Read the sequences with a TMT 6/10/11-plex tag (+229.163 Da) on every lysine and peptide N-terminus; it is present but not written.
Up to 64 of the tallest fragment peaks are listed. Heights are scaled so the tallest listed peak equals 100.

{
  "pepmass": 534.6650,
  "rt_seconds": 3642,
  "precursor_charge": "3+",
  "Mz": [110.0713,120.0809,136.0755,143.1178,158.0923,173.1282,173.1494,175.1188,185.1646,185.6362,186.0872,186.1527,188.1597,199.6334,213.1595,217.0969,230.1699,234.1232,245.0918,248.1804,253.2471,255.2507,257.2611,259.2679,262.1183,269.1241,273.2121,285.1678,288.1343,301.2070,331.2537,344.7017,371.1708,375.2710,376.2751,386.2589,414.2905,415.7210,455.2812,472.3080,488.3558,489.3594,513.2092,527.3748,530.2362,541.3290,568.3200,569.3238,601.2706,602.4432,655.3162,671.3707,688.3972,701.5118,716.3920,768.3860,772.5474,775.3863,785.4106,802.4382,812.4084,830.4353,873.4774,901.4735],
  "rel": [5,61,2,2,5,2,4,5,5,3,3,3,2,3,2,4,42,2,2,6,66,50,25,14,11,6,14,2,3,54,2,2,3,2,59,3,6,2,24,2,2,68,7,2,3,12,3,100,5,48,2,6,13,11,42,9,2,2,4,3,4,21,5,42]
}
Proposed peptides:
1. APGNFNAVILK	confident
PTMs: only the fixed ones; Chemical formula: C69[13C]8H126N16[15N]2O18; Calculated mass: 1600.9707 Da; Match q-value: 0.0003; Source protein: 60S ribosomal protein L18, variant 2 (KIW84_030969, A0A9D4XTS9); Species: Pisum sativum; Measured neutral mass: 1600.973 Da; Stretches of unproven order: P2-G3
What each peak is:
m/z 376.2751: y_1
m/z 489.3594: y_2
m/z 602.4432: y_3
m/z 701.5118: y_4
m/z 772.5474: y_5
m/z 301.2070: b_1
m/z 455.2812: b_3
m/z 569.3238: b_4
m/z 716.3920: b_5
m/z 830.4353: b_6
m/z 901.4735: b_7
m/z 273.2121: a_1
m/z 541.3290: a_4
m/z 688.3972: a_5
m/z 802.4382: a_6
m/z 873.4774: a_7
m/z 158.0923: int NA-CO
m/z 185.1646: int VI-CO
m/z 186.0872: int NA
m/z 213.1595: int VI
m/z 234.1232: int NF-CO
m/z 262.1183: int NF
m/z 269.1241: int PGN
m/z 530.2362: int PGNFN
m/z 601.2706: int PGNFNA
m/z 120.0809: imm(F)
m/z 230.1699: tag ion

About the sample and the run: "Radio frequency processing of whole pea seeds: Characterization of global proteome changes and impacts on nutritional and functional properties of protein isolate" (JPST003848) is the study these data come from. Material from Lathyrus oleraceus subsp. oleraceus was analysed. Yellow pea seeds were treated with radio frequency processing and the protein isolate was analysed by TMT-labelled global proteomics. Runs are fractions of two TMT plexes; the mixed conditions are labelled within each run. Digest: trypsin. Acquisition instrument: Q Exactive.